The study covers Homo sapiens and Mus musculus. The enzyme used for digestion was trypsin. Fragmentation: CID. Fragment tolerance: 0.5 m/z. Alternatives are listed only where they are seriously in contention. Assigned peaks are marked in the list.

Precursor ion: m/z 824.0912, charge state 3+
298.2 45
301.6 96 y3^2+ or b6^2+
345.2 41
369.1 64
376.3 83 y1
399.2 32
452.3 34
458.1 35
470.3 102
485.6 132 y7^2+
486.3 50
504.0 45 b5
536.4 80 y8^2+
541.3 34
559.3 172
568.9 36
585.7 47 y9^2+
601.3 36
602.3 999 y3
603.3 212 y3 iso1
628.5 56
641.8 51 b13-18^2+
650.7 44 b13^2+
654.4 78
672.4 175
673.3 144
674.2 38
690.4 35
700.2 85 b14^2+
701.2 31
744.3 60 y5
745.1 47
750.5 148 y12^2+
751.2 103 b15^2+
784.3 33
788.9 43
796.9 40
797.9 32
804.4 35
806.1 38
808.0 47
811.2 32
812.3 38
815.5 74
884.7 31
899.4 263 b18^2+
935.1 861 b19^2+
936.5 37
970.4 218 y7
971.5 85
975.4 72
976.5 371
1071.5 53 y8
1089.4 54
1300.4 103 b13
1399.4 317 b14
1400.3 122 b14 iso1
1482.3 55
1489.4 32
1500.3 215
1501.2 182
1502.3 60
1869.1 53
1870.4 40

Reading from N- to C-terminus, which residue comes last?
K = lysine.

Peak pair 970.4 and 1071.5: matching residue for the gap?
Subtraction gives 101.1, which matches the residue mass of threonine (T) (101.0).

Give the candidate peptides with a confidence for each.
YGPGEPSPVSETVVTPEAAPEK(+229.16) (confidence 99%)

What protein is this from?
Neural cell adhesion molecule L1 (L1CAM, P32004, Homo sapiens), residues 695 to 716 (shared; other genes: 1).

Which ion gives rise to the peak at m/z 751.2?
It is b15^2+ at m/z 751.2: the first 15 residues (YGPGEPSPVSETVVT), charge 2+.

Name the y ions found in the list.
y1, y3, y5, y7, y8, y9 and y12.